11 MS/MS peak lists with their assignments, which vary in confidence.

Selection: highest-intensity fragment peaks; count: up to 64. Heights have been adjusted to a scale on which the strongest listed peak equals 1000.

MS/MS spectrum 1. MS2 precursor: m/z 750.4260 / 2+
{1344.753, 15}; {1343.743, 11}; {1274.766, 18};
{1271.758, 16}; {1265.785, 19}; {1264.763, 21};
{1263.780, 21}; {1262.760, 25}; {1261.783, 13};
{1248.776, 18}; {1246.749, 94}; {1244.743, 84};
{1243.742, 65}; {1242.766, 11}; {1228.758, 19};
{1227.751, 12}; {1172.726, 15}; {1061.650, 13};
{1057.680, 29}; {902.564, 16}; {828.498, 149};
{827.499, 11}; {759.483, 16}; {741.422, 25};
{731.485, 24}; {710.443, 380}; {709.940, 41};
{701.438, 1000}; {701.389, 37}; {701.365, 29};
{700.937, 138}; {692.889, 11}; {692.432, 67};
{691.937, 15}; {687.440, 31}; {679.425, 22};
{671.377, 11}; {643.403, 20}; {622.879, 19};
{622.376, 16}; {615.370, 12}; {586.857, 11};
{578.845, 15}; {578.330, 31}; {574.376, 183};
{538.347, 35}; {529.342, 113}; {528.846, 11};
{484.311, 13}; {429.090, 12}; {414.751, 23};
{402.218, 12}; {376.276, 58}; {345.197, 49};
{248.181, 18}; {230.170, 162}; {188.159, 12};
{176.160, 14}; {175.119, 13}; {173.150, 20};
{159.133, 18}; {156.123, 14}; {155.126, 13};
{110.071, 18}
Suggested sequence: [TMT6plex]-DGK[TMT6plex]S[Phospho]PTK[TMT6plex], probability 95%
Peak assignments: y1 376.276, y3 574.376, y6^2+ 578.330, b1 345.197, b2 402.218, b3 759.483, y4-98 643.403, y6-98 1057.680, y6-98^2+ 529.342, b4-98 828.498, b4-98^2+ 414.751, a3 731.485, precursor-98^2+ 701.438, precursor-18^2+ 741.422, tag ion 230.170

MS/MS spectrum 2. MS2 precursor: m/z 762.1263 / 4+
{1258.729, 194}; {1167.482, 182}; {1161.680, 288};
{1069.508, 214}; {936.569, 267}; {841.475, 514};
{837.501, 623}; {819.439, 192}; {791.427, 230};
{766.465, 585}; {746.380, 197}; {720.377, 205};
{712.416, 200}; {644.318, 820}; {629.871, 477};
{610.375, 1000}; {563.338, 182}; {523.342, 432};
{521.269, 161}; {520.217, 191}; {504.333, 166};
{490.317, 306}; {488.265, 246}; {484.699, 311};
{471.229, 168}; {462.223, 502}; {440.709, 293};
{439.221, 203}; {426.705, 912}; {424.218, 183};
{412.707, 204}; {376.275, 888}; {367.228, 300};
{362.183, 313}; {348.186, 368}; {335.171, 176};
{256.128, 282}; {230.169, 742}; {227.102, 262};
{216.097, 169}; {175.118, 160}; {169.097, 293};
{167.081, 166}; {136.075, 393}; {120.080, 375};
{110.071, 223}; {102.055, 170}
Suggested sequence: [TMT6plex]-NSGSS[Phospho]PEAAGVPASVS[Phospho]PPQVAGVSFK[TMT6plex], probability 50%; [TMT6plex]-NSGSS[Phospho]PEAAGVPAS[Phospho]VSPPQVAGVSFK[TMT6plex], probability 20%; [TMT6plex]-NSGS[Phospho]SPEAAGVPASVS[Phospho]PPQVAGVSFK[TMT6plex], probability 15%; [TMT6plex]-NSGS[Phospho]SPEAAGVPAS[Phospho]VSPPQVAGVSFK[TMT6plex], probability 5%
The site of the modification is ambiguous.
Peak assignments, taking the likeliest candidate: y1 376.275, y2 523.342, y3 610.375, y5 766.465, y6 837.501, y7 936.569, y9 1161.680, y10 1258.729, y10^2+ 629.871, b3 488.265, b10 1167.482, y15-98^2+ 841.475, b5-98 644.318, b10-98 1069.508, internal PA 169.097, internal PE 227.102, internal PAS 256.128, immonium E 102.055, immonium F 120.080, tag ion 230.169

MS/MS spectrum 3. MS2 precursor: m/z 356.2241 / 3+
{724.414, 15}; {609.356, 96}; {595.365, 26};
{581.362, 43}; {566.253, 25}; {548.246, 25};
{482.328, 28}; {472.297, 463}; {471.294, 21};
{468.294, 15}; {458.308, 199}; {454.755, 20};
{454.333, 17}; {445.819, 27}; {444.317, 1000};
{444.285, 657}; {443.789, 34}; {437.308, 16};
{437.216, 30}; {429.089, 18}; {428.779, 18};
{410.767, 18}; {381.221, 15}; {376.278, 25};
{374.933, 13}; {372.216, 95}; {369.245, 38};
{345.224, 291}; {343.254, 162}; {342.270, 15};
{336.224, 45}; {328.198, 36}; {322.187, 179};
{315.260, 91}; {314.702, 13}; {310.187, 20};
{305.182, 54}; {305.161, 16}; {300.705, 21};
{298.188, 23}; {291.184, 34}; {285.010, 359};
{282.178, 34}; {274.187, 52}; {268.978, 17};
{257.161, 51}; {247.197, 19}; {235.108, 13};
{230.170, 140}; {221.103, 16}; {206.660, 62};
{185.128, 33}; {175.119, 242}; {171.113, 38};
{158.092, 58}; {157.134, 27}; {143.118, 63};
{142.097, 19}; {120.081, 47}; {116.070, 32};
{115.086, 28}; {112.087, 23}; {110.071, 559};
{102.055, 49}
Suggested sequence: [TMT6plex]-IEHLAVR, probability 98%
Peak assignments: y1 175.119, y2 274.187, y3 345.224, y4 458.308, y5 595.365, y5^2+ 298.188, y6 724.414, b1 343.254, b2 472.297, b3 609.356, b3^2+ 305.182, y1-17 158.092, y2-17 257.161, y3-17 328.198, a1 315.260, a3 581.362, internal AV-28 143.118, internal LA-28 157.134, internal AV 171.113, internal LA 185.128, internal HLA 322.187, immonium E 102.055, immonium H 110.071, immonium R-17 112.087, tag ion 230.170

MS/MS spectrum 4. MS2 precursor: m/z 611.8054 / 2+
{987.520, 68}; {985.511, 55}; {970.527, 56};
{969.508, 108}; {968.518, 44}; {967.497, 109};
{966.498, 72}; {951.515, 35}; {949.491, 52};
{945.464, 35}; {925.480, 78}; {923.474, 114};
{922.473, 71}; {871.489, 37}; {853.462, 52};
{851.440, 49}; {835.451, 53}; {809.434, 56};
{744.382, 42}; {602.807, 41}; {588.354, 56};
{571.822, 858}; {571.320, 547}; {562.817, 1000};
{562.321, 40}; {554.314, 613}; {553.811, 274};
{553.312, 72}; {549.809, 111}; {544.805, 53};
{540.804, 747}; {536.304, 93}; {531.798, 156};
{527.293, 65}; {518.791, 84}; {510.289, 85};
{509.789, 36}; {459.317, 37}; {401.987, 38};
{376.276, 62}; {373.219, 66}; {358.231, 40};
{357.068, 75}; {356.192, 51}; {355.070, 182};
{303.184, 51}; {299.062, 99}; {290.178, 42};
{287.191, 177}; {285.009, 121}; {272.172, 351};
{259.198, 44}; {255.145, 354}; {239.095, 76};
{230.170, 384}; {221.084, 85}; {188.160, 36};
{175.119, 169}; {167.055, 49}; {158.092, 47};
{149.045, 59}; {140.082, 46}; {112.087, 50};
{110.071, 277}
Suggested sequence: [TMT6plex]-GPTS[Phospho]PTTPR, probability 95%
Peak assignments: y1 175.119, y2 272.172, y3 373.219, y5 571.320, b1 287.191, y1-17 158.092, y2-17 255.145, y3-17 356.192, y5-18 553.312, b4-98 554.314, b7-98 853.462, a1 259.198, precursor-98^2+ 562.817, immonium R-17 112.087, tag ion 230.170

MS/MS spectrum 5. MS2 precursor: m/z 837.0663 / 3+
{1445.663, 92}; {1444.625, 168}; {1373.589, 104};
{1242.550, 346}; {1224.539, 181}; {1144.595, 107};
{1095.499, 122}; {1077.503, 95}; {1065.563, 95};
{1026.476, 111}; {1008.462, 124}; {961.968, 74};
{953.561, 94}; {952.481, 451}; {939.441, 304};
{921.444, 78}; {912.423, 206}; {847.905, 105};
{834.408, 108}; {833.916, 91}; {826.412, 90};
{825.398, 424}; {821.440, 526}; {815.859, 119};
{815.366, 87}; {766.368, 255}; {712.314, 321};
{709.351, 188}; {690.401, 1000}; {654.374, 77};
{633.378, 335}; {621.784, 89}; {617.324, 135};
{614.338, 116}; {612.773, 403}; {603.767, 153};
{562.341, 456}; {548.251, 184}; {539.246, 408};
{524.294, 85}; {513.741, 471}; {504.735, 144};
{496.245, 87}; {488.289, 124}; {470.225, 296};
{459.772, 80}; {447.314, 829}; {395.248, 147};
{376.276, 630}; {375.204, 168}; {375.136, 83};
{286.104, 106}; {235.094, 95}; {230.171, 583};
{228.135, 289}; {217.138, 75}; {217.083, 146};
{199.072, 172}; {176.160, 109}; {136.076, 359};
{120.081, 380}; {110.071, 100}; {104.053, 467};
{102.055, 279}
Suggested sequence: [TMT6plex]-SS[Phospho]LDLNSSEMAIMMGADAK[TMT6plex], probability 80%; [TMT6plex]-S[Phospho]SLDLNSSEMAIMMGADAK[TMT6plex], probability 20%
The site of the modification is ambiguous.
Peak assignments, taking the likeliest candidate: y1 376.276, y2 447.314, y3 562.341, y4 633.378, y5 690.401, y6 821.440, y7 952.481, y8 1065.563, b4 712.314, b5 825.398, b6 939.441, b7 1026.476, b9 1242.550, b10 1373.589, b11 1444.625, b4-98 614.338, b7-18 1008.462, b8-18 1095.499, b9-18 1224.539, internal SE-18 199.072, internal SE 217.083, internal LN 228.135, internal MGAD 375.136, immonium E 102.055, immonium M 104.053, tag ion 230.171

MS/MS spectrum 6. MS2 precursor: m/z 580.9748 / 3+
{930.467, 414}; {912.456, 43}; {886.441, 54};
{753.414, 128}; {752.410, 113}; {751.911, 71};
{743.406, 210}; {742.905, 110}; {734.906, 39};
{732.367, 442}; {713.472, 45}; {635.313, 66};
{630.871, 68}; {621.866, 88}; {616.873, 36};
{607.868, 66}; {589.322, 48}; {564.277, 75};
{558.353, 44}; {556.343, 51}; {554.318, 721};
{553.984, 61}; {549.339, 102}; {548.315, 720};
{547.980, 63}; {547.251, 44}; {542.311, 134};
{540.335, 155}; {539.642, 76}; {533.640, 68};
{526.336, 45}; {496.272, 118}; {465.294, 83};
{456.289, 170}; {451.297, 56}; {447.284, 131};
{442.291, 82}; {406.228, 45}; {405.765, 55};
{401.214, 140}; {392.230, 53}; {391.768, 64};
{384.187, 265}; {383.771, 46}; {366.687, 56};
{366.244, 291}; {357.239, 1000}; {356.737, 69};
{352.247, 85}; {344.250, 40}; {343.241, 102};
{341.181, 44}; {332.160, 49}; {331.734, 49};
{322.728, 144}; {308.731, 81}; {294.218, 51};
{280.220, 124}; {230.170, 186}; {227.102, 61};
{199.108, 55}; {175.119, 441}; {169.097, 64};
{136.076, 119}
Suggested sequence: [TMT6plex]-K[TMT6plex]GS[Phospho]PTPAYPER, probability 99%
Peak assignments: y1 175.119, y3 401.214, y4 564.277, y5 635.313, y6 732.367, y6^2+ 366.687, y8 930.467, b1^2+ 294.218, b2^2+ 322.728, b3^2+ 406.228, b7^2+ 589.322, y3-17 384.187, y4-17 547.251, y8-18 912.456, b3-98 713.472, b3-98^2+ 357.239, b4-98^2+ 405.765, b5-98^2+ 456.289, b5-18^2+ 496.272, b7-98^2+ 540.335, b8-98^2+ 621.866, precursor-98^3+ 548.315, internal PA 169.097, internal PT 199.108, internal PE 227.102, internal PAY 332.160, immonium Y 136.076, tag ion 230.170

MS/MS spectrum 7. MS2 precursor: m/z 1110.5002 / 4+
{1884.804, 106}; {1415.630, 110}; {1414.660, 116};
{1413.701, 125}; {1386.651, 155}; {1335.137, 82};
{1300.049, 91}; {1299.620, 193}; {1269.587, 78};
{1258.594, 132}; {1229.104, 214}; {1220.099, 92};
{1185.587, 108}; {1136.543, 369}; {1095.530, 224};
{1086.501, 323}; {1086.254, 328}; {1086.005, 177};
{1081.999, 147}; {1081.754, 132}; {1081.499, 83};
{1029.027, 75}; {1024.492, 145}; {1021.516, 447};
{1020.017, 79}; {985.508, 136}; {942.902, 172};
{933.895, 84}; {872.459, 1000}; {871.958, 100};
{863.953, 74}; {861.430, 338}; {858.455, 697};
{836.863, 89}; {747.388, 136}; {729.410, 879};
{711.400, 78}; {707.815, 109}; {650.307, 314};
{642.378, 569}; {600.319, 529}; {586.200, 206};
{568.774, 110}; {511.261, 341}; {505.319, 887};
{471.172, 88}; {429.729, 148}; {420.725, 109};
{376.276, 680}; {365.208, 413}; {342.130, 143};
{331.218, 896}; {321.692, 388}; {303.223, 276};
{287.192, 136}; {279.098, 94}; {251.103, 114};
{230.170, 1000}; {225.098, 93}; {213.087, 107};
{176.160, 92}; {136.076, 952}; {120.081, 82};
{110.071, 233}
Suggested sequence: [TMT6plex]-TPGDFNYAYQK[TMT6plex]PESTTES[Phospho]PDEEDYDYESHEK[TMT6plex], probability 50%; [TMT6plex]-TPGDFNYAYQK[TMT6plex]PES[Phospho]TTESPDEEDYDYESHEK[TMT6plex], probability 25%; [TMT6plex]-TPGDFNYAYQK[TMT6plex]PESTT[Phospho]ESPDEEDYDYESHEK[TMT6plex], probability 15%; [TMT6plex]-TPGDFNYAYQK[TMT6plex]PEST[Phospho]TESPDEEDYDYESHEK[TMT6plex], probability 10%
The site of the modification is ambiguous.
Peak assignments, taking the likeliest candidate: y1 376.276, y2 505.319, y3 642.378, y3^2+ 321.692, y4 729.410, y4^2+ 365.208, y5 858.455, y5^2+ 429.729, y6 1021.516, y6^2+ 511.261, y7 1136.543, y7^2+ 568.774, y8^2+ 650.307, y9^2+ 707.815, y11^2+ 836.863, y13 1884.804, y13^2+ 942.902, b1 331.218, b4 600.319, b5 747.388, b6 861.430, b7 1024.492, b8 1095.530, b9 1258.594, b10 1386.651, b11^2+ 872.459, b13^2+ 985.508, b14^2+ 1029.027, y4-18 711.400, y5-18^2+ 420.725, y13-18^2+ 933.895, b11-17^2+ 863.953, b14-18^2+ 1020.017, b17-18^2+ 1185.587, b18-98^2+ 1229.104, b18-17^2+ 1269.587, b20-98^2+ 1335.137, a1 303.223, precursor-98^4+ 1086.005, internal PD 213.087, internal SH 225.098, internal DY-28 251.103, internal DY 279.098, internal PDE 342.130, internal PDEE 471.172, internal PDEED 586.200, immonium H 110.071, immonium F 120.081, immonium Y 136.076, tag ion 230.170, precursor-98^4+ 13C 1086.254, precursor-98^4+ 13C2 1086.501

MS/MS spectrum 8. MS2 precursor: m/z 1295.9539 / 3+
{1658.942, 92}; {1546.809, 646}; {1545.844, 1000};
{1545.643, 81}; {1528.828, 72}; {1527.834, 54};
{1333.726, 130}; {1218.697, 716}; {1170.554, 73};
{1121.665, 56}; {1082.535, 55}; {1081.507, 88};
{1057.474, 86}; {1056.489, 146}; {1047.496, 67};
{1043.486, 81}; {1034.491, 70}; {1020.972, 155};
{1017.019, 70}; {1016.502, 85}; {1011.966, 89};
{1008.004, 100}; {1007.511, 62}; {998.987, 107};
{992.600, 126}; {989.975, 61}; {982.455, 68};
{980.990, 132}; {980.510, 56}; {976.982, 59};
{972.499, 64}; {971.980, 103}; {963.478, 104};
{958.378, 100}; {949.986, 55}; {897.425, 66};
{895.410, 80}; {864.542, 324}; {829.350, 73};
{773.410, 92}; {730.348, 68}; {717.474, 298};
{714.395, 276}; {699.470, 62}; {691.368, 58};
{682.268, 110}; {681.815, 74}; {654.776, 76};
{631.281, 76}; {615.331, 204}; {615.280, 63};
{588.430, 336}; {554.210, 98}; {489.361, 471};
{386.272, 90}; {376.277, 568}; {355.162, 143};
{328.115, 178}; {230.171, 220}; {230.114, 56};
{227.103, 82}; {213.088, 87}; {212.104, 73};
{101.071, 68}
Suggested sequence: [TMT6plex]-RC[Carbamidomethyl]S[Phospho]VTS[Phospho]VESTVSSGTQTAIPDDPEQFEVIK[TMT6plex], probability 35%; [TMT6plex]-RC[Carbamidomethyl]S[Phospho]VT[Phospho]SVESTVSSGTQTAIPDDPEQFEVIK[TMT6plex], probability 25%; [TMT6plex]-RC[Carbamidomethyl]S[Phospho]VTSVESTVS[Phospho]SGTQTAIPDDPEQFEVIK[TMT6plex], probability 10%; [TMT6plex]-RC[Carbamidomethyl]S[Phospho]VTSVESTVSS[Phospho]GTQTAIPDDPEQFEVIK[TMT6plex], probability 10%
The site of the modification is ambiguous.
Peak assignments, taking the likeliest candidate: y1 376.277, y2 489.361, y3 588.430, y4 717.474, y5 864.542, y6 992.600, y8 1218.697, y9 1333.726, y11^2+ 773.410, b1 386.272, b3-98 615.331, b4-98 714.395, b5-18 895.410, b7-98 1081.507, b20-98^2+ 1170.554, internal TQ-18 212.104, internal PD 213.088, internal PE 227.103, internal TQ 230.114, internal PDD 328.115, internal PEQ 355.162, internal PDDPE 554.210, internal PDDPEQ 682.268, immonium Q 101.071, tag ion 230.171

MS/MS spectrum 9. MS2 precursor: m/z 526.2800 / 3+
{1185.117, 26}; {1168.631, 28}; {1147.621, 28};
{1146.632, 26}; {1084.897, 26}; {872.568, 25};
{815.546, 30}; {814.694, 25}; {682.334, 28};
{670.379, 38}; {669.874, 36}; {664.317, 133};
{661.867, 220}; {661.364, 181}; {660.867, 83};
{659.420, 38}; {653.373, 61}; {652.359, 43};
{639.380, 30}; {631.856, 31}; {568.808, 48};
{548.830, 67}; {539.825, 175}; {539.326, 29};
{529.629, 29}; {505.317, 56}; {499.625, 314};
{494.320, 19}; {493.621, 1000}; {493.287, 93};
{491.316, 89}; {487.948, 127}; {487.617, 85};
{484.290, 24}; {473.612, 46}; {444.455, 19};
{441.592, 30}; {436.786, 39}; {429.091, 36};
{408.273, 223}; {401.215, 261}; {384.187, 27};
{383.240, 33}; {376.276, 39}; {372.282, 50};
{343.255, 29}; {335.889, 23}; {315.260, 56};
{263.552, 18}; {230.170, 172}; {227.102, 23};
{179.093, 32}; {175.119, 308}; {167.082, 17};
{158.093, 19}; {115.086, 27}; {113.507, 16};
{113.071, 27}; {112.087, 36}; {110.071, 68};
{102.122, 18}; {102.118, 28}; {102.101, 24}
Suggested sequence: [TMT6plex]-LK[TMT6plex]DATY[Phospho]DGR, probability 45%; [TMT6plex]-LK[TMT6plex]DAT[Phospho]YDGR, probability 35%
The site of the modification is ambiguous.
Peak assignments, taking the likeliest candidate: y1 175.119, b1 343.255, b3 815.546, b3^2+ 408.273, b5^2+ 494.320, y1-17 158.093, a1 315.260, precursor-98^3+ 493.621, immonium R-17 112.087, tag ion 230.170

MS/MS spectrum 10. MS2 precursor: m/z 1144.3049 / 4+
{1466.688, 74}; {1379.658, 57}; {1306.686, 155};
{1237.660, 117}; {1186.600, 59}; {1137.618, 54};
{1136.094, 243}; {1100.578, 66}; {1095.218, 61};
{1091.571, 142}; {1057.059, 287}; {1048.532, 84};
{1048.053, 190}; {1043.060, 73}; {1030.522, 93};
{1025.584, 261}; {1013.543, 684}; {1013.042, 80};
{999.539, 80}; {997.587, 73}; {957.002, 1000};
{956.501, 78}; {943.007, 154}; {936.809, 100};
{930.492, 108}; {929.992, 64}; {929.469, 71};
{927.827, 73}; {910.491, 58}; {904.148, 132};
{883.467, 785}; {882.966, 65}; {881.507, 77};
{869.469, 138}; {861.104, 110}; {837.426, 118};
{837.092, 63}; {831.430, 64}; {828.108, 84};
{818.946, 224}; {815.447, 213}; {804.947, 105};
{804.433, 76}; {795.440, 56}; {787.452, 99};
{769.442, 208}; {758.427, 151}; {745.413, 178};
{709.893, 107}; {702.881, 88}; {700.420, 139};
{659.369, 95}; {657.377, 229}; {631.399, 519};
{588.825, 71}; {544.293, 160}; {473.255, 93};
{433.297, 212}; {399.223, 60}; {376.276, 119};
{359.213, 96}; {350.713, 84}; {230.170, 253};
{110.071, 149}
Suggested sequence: [TMT6plex]-NEAITGPLPDS[Phospho]PK[TMT6plex]PMGIDHAIDALSSDFTC[Carbamidomethyl]SS[Phospho]PTGK[TMT6plex], probability 95%
Peak assignments: y1 376.276, y2 433.297, y4 631.399, b2 473.255, b3 544.293, b4 657.377, b5 758.427, b6 815.447, b8 1025.584, b10 1237.660, b13^2+ 929.992, b18^2+ 1186.600, b19^3+ 837.092, b22^3+ 936.809, y5-98 700.420, y5-98^2+ 350.713, y6-98 787.452, y8-98 1048.532, b11-98 1306.686, b18-98^2+ 1137.618, a8 997.587, immonium H 110.071, tag ion 230.170, b19^3+ 13C 837.426, b13^2+ 13C 930.492

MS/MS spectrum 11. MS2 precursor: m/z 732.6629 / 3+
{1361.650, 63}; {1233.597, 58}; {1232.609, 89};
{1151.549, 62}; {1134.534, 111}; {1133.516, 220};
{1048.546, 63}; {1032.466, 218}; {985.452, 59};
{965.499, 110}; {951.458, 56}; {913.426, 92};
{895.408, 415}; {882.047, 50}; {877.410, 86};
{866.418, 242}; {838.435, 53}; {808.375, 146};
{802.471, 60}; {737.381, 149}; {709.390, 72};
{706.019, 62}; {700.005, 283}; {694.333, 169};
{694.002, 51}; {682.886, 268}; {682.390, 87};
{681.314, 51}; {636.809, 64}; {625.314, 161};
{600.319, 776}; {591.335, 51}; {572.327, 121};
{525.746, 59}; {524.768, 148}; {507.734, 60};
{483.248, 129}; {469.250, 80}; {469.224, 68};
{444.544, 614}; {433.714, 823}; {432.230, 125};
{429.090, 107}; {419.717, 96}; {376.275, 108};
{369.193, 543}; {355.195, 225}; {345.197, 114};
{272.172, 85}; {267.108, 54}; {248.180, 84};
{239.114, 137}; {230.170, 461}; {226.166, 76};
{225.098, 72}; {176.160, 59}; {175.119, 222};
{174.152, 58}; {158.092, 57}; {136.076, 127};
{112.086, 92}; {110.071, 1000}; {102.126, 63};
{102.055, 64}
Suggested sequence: [TMT6plex]-DSPAHEVTHSNS[Phospho]GVYMR, probability 95%
Peak assignments: y1 175.119, y3 469.224, y5 625.314, b1 345.197, b2 432.230, b4 600.319, b5 737.381, b5^2+ 369.193, b6 866.418, b6^2+ 433.714, b7 965.499, b7^2+ 483.248, y1-17 158.092, y6-98 694.333, y7-98 808.375, y8-98 895.408, y9-98 1032.466, y10-98 1133.516, y12-98^2+ 681.314, y16-98^2+ 877.410, b8-18^2+ 524.768, b10-18^2+ 636.809, a4 572.327, precursor-98^3+ 700.005, internal HS 225.098, internal TH 239.114, internal HE 267.108, immonium E 102.055, immonium H 110.071, immonium R-17 112.086, immonium Y 136.076, tag ion 230.170

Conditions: The sample analysed here came from Rattus norvegicus. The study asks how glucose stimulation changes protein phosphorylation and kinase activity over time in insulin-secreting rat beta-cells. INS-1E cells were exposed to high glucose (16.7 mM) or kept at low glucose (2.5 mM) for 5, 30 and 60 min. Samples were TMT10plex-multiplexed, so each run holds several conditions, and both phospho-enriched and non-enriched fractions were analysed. For digestion, trypsin was used. MS/MS acquired on LTQ Orbitrap Elite.